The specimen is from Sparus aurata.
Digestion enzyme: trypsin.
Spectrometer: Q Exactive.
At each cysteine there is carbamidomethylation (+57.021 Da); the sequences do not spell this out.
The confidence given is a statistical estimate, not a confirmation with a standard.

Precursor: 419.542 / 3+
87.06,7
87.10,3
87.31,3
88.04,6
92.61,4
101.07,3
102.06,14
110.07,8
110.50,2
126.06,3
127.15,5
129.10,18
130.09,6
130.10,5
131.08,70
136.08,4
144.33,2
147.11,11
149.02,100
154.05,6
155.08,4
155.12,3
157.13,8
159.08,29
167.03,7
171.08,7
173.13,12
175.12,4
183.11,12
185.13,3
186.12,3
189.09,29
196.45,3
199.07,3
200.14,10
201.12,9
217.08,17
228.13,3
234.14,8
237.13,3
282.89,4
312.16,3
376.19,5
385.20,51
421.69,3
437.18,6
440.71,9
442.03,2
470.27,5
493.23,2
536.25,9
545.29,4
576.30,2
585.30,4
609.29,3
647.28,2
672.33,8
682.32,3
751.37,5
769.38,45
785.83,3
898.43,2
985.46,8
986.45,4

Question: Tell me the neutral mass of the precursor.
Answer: 1255.604 Da, from (m/z − 1.00728) × 3.

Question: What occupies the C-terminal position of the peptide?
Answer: That is lysine (K).

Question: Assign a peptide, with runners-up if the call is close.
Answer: SAISEPSDHVSK, 0.99

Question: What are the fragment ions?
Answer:
147.11  y1
234.14  y2
470.27  y4
769.38  y7
385.20  y7^2
898.43  y8
985.46  y9
493.23  y9^2
159.08  b2
129.10  y1-H2O
130.09  y1-NH3
751.37  y7-H2O
376.19  y7-H2O^2
440.71  y8-H2O^2
131.08  a2
157.13  int(AI-CO)
173.13  int(IS-CO)
183.11  int(IS-H2O)
185.13  int(AI)
189.09  int(SE-CO)
199.07  int(SE-H2O)
201.12  int(IS)
217.08  int(SE)
237.13  int(HV)
437.18  int(PSDH)
536.25  int(PSDHV)
88.04  D immonium
102.06  E immonium
110.07  H immonium

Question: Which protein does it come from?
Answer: Msx2-interacting protein (SPEN, A0A671YPP0), residues 2068 to 2079.

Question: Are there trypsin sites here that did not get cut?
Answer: None were missed.